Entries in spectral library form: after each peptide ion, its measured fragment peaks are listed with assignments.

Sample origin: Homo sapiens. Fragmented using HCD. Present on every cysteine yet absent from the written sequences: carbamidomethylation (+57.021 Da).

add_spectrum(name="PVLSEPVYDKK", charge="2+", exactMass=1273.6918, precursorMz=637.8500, msms=[
    (110.0713,7),
    (129.1020,22,"y(1)-H2O"),
    (130.0860,6,"y(1)-NH3"),
    (136.0756,6,"imm(Y)"),
    (147.1123,9,"y(1)"),
    (169.1330,100,"a(2)"),
    (175.1185,2),
    (187.1435,2),
    (197.1279,88,"b(2)"),
    (201.1227,3,"int(LS)"),
    (204.1343,2),
    (213.9918,2),
    (226.1183,4),
    (244.1293,4,"int(DK)"),
    (257.1963,2,"y(2)-H2O"),
    (258.1444,3),
    (274.0123,2),
    (275.2071,23,"y(2)"),
    (284.0085,14),
    (296.1299,2),
    (297.0297,4),
    (310.2113,26,"b(3)"),
    (352.1977,6),
    (390.2334,8,"y(3)"),
    (395.1924,5),
    (397.2430,7,"b(4)"),
    (407.1924,2,"int(YDK)"),
    (413.2048,2,"int(SEPV)"),
    (454.9726,4),
    (465.9543,5),
    (471.2380,7),
    (475.2183,15,"int(PVYD)"),
    (496.9867,4),
    (498.2914,3,"a(5)"),
    (507.9743,5),
    (508.2743,8,"b(5)-H2O"),
    (509.9908,7),
    (526.2849,11,"b(5)"),
    (539.7916,8,"y(9)(2+)"),
    (553.2953,12,"y(4)"),
    (555.2955,4),
    (566.2805,4),
    (566.6187,2),
    (603.3138,14,"int(PVYDK)"),
    (628.8453,5,"parent-H2O(2+)"),
    (731.4097,2,"y(6)-H2O"),
    (749.4153,57,"y(6)"),
    (780.3865,8),
    (804.3732,2),
    (844.4088,4),
    (847.4442,4),
    (860.4521,5,"y(7)-H2O"),
    (878.4527,9,"y(7)"),
    (882.2999,4),
    (941.4666,5),
    (947.4763,2,"y(8)-H2O"),
    (950.4901,2),
    (965.4909,53,"y(8)"),
    (967.5080,7),
    (1000.5026,4,"b(9)"),
    (1032.5267,8),
    (1060.5677,7,"y(9)-H2O"),
    (1078.5751,93,"y(9)"),
    (1177.6406,13,"y(10)")
])
Probability correct: 99%

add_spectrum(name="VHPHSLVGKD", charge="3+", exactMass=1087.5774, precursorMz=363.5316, msms=[
    (110.0712,55,"imm(H)"),
    (115.0871,3),
    (129.0932,7),
    (129.1019,100),
    (129.1111,5),
    (134.0444,9,"y(1)"),
    (136.0756,6),
    (144.0846,3),
    (149.0228,27),
    (161.6354,2),
    (164.1178,21),
    (166.0606,69),
    (169.0962,3),
    (173.1278,10,"int(SL-CO)"),
    (175.1188,4),
    (186.1232,59,"int(GK)"),
    (201.1228,4,"int(SL)"),
    (207.1234,8,"int(HP-CO)"),
    (209.1395,29,"a(2)"),
    (209.1564,4),
    (220.1075,53),
    (222.1286,7),
    (225.0969,6,"int(HS)"),
    (230.1074,7),
    (235.1183,90,"int(HP)"),
    (237.1338,82,"b(2)"),
    (262.1393,16,"y(2)"),
    (285.1920,6,"int(VGK)"),
    (319.1600,43,"y(3)"),
    (322.1519,8,"int(PHS)"),
    (322.1857,7),
    (322.6891,9),
    (324.5050,7),
    (324.8406,8),
    (327.1767,6,"b(6)-H2O(2+)"),
    (330.5085,17,"y(9)(3+)"),
    (345.1746,6),
    (354.1663,6),
    (357.8660,4),
    (369.2033,7,"y(7)-H2O(2+)"),
    (369.6975,7),
    (378.2043,20,"y(7)(2+)"),
    (383.1964,16),
    (417.7265,29,"y(8)-H2O(2+)"),
    (418.2287,42,"y(4)"),
    (426.7289,37,"y(8)(2+)"),
    (477.7505,6),
    (486.2587,5,"y(9)-H2O(2+)"),
    (531.3143,7,"y(5)"),
    (534.3057,6,"int(PHSLV)"),
    (573.2211,4),
    (573.3098,8),
    (618.3420,36,"y(6)"),
    (653.3529,6,"b(6)-H2O"),
    (710.3764,5),
    (755.3971,18,"y(7)"),
    (901.6508,5),
    (963.3188,5)
])
Probability correct: 99%